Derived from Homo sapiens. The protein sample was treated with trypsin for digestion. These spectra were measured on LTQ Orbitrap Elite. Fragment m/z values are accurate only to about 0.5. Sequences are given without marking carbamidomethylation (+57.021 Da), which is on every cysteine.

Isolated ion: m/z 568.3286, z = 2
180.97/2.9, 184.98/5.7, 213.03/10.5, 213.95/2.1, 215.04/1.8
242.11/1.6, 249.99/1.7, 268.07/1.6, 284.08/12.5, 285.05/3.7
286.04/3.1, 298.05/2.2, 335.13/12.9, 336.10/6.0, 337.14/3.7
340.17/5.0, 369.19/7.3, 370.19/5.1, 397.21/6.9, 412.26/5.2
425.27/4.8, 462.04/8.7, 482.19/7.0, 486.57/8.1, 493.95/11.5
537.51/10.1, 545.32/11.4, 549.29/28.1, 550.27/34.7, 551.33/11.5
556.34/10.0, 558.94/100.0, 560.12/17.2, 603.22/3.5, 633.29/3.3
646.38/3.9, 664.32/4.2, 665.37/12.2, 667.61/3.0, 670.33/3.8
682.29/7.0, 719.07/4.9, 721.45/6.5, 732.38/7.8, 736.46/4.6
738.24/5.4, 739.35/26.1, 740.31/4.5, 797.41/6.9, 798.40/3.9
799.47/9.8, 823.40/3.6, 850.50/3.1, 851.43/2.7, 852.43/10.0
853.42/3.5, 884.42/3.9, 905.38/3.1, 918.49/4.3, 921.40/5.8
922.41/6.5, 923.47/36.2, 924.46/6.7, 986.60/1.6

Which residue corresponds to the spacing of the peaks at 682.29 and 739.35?
gap=57.06; residue=glycine (G); residue mass=57.02

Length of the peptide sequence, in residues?
It contains 11 residues.

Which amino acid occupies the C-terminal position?
K, lysine.

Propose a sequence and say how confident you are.
IVAIGTSDLDK[Label:2H(4)] - very high

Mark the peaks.
213.03 = b2, 284.08 = b3, 369.19 = a4, 397.21 = b4, 558.94 = p-H2O(2+), 664.32 = y6-H2O, 682.29 = y6, 739.35 = y7, 740.31 = y7 M+1, 852.43 = y8, 853.42 = y8 M+1, 905.38 = y9-H2O, 923.47 = y9, 924.46 = y9 M+1

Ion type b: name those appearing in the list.
b2, b3 and b4.

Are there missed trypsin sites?
The peptide contains none.

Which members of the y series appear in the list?
y6, y7, y8 and y9.